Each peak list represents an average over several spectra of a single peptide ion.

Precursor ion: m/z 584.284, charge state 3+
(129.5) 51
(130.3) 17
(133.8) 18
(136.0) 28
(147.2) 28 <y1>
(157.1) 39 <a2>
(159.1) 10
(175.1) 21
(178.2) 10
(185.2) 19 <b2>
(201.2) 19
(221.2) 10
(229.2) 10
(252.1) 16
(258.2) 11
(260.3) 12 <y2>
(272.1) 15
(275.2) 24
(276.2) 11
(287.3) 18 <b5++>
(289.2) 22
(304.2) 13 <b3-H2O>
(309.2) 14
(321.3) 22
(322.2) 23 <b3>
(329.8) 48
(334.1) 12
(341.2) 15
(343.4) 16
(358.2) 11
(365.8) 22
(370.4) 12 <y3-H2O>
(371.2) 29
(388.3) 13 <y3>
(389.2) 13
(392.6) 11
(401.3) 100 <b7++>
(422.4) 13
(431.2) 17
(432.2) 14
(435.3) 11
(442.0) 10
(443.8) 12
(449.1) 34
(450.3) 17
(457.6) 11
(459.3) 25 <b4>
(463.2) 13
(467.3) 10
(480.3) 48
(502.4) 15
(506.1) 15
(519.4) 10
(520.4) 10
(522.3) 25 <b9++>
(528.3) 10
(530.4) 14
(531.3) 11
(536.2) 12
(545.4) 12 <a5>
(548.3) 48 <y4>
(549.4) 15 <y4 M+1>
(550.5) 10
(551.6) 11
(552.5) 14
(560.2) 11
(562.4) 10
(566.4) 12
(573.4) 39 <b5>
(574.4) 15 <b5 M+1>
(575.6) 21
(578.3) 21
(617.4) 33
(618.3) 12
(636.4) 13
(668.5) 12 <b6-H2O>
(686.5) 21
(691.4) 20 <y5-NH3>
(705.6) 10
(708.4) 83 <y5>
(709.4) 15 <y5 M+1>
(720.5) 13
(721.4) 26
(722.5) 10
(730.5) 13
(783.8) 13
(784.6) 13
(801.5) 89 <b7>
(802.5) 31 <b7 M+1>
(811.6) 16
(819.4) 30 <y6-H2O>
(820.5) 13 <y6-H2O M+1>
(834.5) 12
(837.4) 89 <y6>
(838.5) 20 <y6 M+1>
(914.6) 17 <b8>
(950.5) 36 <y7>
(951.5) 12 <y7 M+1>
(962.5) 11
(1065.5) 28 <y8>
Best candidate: ALHHNLDIEC[+57.0215]C[+57.0215]QLK [0.99]
Chemical formula: C73H119N23O23S2
Backbone bonds with an ion: 12 of 13
Residues whose order the peaks leave open: A1-L2

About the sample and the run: The material is from Zea mays. Peptides were fragmented with HCD. Fragment masses are of low resolution, good to about 0.5 m/z.